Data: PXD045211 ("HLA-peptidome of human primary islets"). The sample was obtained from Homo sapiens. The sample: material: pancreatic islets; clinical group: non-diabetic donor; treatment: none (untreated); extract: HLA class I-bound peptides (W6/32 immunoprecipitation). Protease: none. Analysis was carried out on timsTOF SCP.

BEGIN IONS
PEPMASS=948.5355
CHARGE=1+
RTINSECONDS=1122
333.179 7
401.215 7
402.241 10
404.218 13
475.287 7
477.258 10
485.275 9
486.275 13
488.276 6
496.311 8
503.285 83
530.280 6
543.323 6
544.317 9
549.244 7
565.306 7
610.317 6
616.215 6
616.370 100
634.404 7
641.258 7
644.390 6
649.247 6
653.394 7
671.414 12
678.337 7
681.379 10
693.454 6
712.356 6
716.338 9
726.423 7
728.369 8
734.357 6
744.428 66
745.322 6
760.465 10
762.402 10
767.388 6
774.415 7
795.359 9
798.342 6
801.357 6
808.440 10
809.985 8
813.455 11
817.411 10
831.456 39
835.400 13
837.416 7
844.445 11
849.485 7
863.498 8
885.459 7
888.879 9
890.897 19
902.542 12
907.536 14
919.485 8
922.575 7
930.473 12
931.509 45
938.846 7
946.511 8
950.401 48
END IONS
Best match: TSSKVIQSV
Posterior probability: 99%
Mods: none
Monoisotopic mass: 947.5288 Da
Intensity explained: 47%
Bond coverage: 6 of 8
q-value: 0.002
From protein: Cyclin-G-associated kinase (GAK, O14976)
Position in protein: 392-400
Species: Homo sapiens
Measured neutral mass: 947.528 Da
Annotated peaks: 333.179 y3+, 402.241 internal SSKV, 404.218 b4+, 475.287 a5+, 485.275 b5-H2O+, 503.285 b5+, 616.370 b6+, 726.423 b7-H2O+, 744.428 b7+, 760.465 y7+, 813.455 b8-H2O+, 831.456 b8+, 931.509 precursor-NH3+